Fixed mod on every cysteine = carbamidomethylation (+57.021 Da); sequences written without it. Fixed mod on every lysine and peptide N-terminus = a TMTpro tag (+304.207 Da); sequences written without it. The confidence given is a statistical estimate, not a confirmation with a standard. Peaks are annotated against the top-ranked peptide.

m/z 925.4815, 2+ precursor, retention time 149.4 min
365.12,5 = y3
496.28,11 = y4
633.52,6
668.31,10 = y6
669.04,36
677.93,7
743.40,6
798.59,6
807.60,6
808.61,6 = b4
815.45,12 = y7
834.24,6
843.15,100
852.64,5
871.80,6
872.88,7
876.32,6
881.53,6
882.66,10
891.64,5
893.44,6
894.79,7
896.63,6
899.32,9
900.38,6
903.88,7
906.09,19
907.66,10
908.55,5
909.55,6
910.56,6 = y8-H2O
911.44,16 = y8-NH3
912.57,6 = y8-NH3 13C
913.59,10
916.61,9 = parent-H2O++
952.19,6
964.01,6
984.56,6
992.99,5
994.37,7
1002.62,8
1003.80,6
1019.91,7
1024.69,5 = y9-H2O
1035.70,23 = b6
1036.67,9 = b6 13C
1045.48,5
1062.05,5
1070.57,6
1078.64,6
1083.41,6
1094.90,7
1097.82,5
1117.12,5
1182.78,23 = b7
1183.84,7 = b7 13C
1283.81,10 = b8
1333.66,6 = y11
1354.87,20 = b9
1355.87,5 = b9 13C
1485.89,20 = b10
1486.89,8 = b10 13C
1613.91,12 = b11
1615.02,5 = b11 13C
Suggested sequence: LVYQNIFTAMQAM[+15.9949]
Probability correct: 0.99
Chemical formula: C77[13C]7H133N17[15N]2O23S2
Error: +2.5 ppm
Intensity explained: 37%
Cleavages seen: 8 of 12
Termini: one end was not made by the enzyme

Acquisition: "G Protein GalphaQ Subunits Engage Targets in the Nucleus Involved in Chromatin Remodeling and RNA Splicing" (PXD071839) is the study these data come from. Taxon: Homo sapiens. The sample: strain: HEK293A; material: cells; extract: streptavidin pulldown of biotinylated proteins; multiplexed conditions: Galphaq(Q209L)-TurboID, Galphaq(wild type)-TurboID, TurboID-CaaX control. The enzyme used for digestion was trypsin. Data were collected with CID fragmentation on Orbitrap Fusion. Expect fragment mass errors of up to 0.5 m/z.